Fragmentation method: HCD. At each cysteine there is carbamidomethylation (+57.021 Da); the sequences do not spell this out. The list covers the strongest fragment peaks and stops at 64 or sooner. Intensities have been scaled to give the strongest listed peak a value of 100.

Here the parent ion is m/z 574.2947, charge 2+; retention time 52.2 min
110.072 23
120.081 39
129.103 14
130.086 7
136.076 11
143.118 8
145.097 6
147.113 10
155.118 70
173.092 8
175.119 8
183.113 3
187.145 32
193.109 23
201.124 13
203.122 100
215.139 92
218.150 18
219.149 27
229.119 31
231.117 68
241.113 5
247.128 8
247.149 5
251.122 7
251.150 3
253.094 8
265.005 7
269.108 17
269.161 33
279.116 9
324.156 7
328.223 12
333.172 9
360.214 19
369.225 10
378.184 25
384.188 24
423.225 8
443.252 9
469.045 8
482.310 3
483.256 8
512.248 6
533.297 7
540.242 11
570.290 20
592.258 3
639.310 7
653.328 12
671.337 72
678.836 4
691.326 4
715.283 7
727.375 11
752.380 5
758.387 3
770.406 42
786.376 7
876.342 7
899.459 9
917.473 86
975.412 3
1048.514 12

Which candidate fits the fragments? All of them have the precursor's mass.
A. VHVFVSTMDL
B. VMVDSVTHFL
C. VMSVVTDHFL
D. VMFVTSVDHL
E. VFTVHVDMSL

Best fit: D
Tally of matched b and y ions: 3 for A, 3 for B, 3 for C, 10 for D and 2 for E.

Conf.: secure, 99%
Ion assignments:
269.161 y2
384.188 y3
483.256 y4
570.290 y5
671.337 y6
770.406 y7
917.473 y8
1048.514 y9
231.117 b2
378.184 b3
251.150 y2-H2O
653.328 y6-H2O
899.459 y8-H2O
203.122 a2
183.113 internal VT-H2O
201.124 internal VT
251.122 internal MF-CO
253.094 internal DH
279.116 internal MF
110.072 imm H
120.081 imm F